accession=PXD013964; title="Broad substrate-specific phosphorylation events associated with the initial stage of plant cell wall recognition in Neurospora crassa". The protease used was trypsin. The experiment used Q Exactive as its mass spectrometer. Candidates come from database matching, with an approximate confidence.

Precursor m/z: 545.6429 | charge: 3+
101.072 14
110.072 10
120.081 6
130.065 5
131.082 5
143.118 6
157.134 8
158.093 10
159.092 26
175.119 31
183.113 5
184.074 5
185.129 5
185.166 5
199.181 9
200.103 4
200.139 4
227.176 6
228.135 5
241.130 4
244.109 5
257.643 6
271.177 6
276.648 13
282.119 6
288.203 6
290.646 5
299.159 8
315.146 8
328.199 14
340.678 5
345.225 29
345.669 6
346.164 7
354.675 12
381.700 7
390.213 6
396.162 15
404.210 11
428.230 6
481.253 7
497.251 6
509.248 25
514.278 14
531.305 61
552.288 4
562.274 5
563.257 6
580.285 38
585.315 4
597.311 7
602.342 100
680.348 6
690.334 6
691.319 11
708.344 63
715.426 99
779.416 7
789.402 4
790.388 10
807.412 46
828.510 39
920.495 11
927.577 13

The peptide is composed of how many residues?
Residues: 15.

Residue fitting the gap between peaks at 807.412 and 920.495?
Peak-to-peak difference 113.083; matches leucine or isoleucine (L/I), residue mass 113.084.

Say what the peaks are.
ion	m/z
y1 +R	175.119
y2 +L	288.203
y3 +G	345.225
y4 +W	531.305
y5 +A	602.342
y6 +L	715.426
y7 +L	828.510
y8 +V	927.577
b3 +SGH	282.119
b4 +N	396.162
b5 +L	509.248
b6 +A	580.285
b6 2+	290.646
b7 +Q	708.344
b7 2+	354.675
b8 +V	807.412
b8 2+	404.210
b9 +L	920.495
y1-NH3	158.093
y2-NH3	271.177
y3-NH3	328.199
y4-NH3	514.278
y4-NH3 2+	257.643
y5-NH3	585.315
b6-H2O	562.274
b6-NH3	563.257
b7-H2O	690.334
b7-NH3	691.319
b7-H2O 2+	345.669
b7-NH3 2+	346.164
b8-H2O	789.402
b8-NH3	790.388
a5	481.253
a6	552.288
a7	680.348
a8	779.416
int LA-CO	157.134
int LA	185.129
int LL-CO	199.181
int AQ	200.103
int NL-CO	200.139
int LL	227.176
int NL	228.135
int WG	244.109
int AWG	315.146
int LAWG	428.230
immonium Q	101.072
immonium H	110.072
immonium W	159.092

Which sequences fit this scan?
SGHNLAQVLLAWGLR, almost certain, 99%